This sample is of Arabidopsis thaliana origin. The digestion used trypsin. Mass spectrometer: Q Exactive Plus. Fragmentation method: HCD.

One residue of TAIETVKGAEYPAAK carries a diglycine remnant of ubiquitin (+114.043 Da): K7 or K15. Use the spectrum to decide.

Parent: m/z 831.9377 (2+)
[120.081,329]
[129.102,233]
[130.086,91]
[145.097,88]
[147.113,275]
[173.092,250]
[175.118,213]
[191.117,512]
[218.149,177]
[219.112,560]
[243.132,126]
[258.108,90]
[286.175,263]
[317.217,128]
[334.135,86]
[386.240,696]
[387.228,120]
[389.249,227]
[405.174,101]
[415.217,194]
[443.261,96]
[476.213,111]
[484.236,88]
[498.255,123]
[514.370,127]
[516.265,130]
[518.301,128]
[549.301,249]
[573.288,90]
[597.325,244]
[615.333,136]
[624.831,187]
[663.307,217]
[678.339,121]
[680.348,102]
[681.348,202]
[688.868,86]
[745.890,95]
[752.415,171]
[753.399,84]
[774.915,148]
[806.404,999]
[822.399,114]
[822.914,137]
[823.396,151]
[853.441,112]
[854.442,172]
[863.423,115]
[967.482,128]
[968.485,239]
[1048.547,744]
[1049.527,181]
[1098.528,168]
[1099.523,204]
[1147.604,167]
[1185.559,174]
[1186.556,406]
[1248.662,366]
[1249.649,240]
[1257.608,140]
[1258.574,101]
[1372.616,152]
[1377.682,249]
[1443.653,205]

Localized to K7: TAIETVK[+114.0429]GAEYPAAK. y1 at 147.113, y4 at 386.240 and y8 at 806.404: consistent with K7, not with K15.

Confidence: 99%
Assigned peaks:
147.113,y1
218.149,y2
386.240,y4
549.301,y5
678.339,y6
806.404,y8
1048.547,y9
1147.604,y10
1248.662,y11
624.831,y11++
1377.682,y12
745.890,y13++
173.092,b2
286.175,b3
415.217,b4
516.265,b5
615.333,b6
129.102,y1-H2O
130.086,y1-NH3
680.348,y12-H2O++
498.255,b5-H2O
597.325,b6-H2O
145.097,a2
243.132,IE internal
258.108,GAE internal
443.261,TVK[+114.0429] internal